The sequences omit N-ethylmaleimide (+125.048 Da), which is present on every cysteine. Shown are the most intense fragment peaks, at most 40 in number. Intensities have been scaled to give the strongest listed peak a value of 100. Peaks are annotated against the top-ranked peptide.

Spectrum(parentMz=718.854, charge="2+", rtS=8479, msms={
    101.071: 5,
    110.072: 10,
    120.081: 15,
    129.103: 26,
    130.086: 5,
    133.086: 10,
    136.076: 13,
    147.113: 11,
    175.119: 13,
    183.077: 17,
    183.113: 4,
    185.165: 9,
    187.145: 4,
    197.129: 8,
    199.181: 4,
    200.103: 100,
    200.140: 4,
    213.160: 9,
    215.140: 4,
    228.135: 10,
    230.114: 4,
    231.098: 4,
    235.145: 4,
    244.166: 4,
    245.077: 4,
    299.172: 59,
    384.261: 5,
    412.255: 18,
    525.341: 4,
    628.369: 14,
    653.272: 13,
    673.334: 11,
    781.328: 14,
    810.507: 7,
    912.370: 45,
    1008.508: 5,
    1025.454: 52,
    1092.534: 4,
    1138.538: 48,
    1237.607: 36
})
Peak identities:
m/z 175.119: y1 +R
m/z 653.272: y4 +SYC
m/z 781.328: y5 +Q
m/z 912.370: y6 +M
m/z 1025.454: y7 +I
m/z 1138.538: y8 +I
m/z 1237.607: y9 +V
m/z 200.103: b2 +AQ
m/z 299.172: b3 +V
m/z 412.255: b4 +I
m/z 525.341: b5 +I
m/z 183.077: b2-NH3
m/z 384.261: a4
m/z 185.165: int(VI-CO)
m/z 200.140: int(QV-CO)
m/z 213.160: int(VI)
m/z 228.135: int(QV)
m/z 101.071: immonium Q
m/z 136.076: immonium Y
Proposed peptides:
1. AQVIIMQSYCR [99%]
Modifications: only the fixed ones | Calculated monoisotopic mass: 1435.6952 Da | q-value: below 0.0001 | Measured neutral mass: 1435.693 Da | Order not shown by the fragments: A1-Q2, S8-C10

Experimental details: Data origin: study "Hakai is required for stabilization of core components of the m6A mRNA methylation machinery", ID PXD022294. Biological source: Drosophila melanogaster. Recorded for this sample: strain: S2R+; material: cells; genotype: control knockdown (lacZ dsRNA). Digestion was done with trypsin. Instrument: Q Exactive Plus; fragmentation: HCD.